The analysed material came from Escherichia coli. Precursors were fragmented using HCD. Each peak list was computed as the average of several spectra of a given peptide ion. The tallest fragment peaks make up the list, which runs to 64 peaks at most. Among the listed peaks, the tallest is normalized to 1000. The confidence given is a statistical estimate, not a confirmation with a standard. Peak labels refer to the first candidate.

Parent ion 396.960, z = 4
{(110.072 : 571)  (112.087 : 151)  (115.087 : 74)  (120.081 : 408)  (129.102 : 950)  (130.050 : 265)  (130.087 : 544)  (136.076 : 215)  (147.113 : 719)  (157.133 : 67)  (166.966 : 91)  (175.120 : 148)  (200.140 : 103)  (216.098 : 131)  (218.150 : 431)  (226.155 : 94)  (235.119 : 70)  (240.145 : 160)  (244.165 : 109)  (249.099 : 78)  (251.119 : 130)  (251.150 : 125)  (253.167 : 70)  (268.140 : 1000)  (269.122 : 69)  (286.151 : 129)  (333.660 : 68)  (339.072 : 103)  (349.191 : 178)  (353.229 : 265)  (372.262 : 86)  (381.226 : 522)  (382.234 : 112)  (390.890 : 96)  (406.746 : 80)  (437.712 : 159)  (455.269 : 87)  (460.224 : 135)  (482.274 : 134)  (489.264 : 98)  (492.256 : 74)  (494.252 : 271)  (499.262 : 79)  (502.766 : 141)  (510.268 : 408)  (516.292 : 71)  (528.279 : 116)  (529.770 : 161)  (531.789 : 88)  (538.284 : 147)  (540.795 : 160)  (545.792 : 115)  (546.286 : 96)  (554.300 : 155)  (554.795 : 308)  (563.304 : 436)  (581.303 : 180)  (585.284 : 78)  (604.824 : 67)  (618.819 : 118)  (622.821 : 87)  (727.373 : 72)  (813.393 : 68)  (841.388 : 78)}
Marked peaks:
- 147.113: y(1) +K
- 218.150: y(2) +A
- 349.191: y(3) +M
- 502.766: y(8)^2
- 538.284: y(9)^2 +A
- 268.140: b(2) +E[Glu->pyro-Glu]R
- 381.226: b(3) +L
- 510.268: b(4) +E
- 581.303: b(5) +A
- 554.795: b(9)^2
- 618.819: b(10)^2 +Q
- 129.102: y(1)-18
- 130.087: y(1)-17
- 200.140: y(2)-18
- 460.224: y(4)-17
- 437.712: y(7)-17^2
- 494.252: y(8)-17^2
- 529.770: y(9)-17^2
- 251.119: b(2)-17
- 492.256: b(4)-18
- 563.304: b(5)-18
- 545.792: b(9)-18^2
- 546.286: b(9)-17^2
- 240.145: a(2)
- 353.229: a(3)
- 482.274: a(4)
- 286.151: int(RE)
- 528.279: int(LREE)
- 112.087: immonium R-17
- 382.234: b(3) isotope
Possible sequences:
- E[Glu->pyro-Glu]RLEALREEQMAK | 0.99
Chemical formula: C66H113N21O22S | Intensity explained: 67% | Organism: Escherichia coli | Stretches of unproven order: E1-R2, L6-E9